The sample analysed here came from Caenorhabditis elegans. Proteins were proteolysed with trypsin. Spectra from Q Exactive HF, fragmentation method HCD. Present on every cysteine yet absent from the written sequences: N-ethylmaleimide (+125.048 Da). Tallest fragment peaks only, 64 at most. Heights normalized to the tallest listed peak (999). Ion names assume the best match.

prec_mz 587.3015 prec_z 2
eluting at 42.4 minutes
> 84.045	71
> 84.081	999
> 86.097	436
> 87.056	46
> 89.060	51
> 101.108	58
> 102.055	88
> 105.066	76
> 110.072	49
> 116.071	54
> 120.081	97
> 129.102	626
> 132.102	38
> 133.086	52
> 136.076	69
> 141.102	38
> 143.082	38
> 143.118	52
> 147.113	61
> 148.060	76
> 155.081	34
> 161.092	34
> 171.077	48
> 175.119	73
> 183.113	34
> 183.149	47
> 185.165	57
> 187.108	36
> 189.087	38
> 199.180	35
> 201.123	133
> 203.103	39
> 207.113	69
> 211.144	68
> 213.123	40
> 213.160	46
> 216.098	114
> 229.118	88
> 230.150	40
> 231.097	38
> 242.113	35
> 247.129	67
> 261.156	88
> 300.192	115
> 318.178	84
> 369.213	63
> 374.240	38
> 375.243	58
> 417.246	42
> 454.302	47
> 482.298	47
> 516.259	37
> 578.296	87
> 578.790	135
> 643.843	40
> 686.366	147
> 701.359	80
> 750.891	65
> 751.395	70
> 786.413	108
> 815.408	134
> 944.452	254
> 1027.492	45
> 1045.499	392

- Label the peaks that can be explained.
  175.119: y1 +R
516.259: y3 +IC
686.366: y5 +GL
815.408: y6 +E
944.452: y7 +E
1045.499: y8 +T
230.150: b2 +KT
1027.492: y8-H2O
213.123: b2-NH3
101.108: a1
578.296: precursor-H2O^2+
578.790: precursor-NH3^2+
84.045: imm(E-H2O)
84.081: imm(K-NH3)
86.097: imm(L/I)
102.055: imm(E)

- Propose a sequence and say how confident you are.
  KTEEGLICR [99%]

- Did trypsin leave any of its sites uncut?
  The sequence shows 1: after K1.